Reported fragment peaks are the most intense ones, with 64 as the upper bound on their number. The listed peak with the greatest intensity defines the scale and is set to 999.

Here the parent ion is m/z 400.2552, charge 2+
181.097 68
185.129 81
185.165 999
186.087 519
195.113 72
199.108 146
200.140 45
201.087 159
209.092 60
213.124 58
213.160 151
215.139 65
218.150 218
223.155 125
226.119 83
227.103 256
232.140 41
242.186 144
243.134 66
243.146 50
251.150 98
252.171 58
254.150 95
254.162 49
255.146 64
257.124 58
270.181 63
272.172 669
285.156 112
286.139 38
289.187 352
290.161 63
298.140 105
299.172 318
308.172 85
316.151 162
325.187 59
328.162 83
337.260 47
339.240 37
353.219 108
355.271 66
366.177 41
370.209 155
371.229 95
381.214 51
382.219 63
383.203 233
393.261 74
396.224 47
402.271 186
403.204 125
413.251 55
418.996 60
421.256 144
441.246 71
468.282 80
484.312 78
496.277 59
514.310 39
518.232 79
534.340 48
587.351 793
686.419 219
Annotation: 185.165 (a2), 587.351 (y6), 289.187 (y3), 299.172 (int(GQI)), 686.419 (y7), 218.150 (y2), 402.271 (y4), 370.209 (int(GQIA)), 213.160 (b2), 242.186 (a3), 285.156 (int(VGQ)), 270.181 (b3), 252.171 (b3-H2O), 381.214 (b4-NH3), 200.140 (y2-H2O)
ID: LVGQIAAK
Match probability: 99%
Elemental formula: C36H66N10O10 | Precursor mass error: -0.6 ppm | Explained intensity: 43% | Bond coverage: 6 of 7 | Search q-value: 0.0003 | Taxon: Chlorobaculum tepidum | Neutral mass: 798.496 Da | Cleavage: one end was not made by the enzyme | Order not shown by the fragments: A7-K8

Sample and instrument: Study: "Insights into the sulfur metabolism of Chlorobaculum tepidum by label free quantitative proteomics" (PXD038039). The sample material stems from Chlorobaculum tepidum TLS. Experimental condition: material: whole cell lysate; time: 40 hours post incubation. Peptides were produced with trypsin as the protease. The fragmentation method was HCD.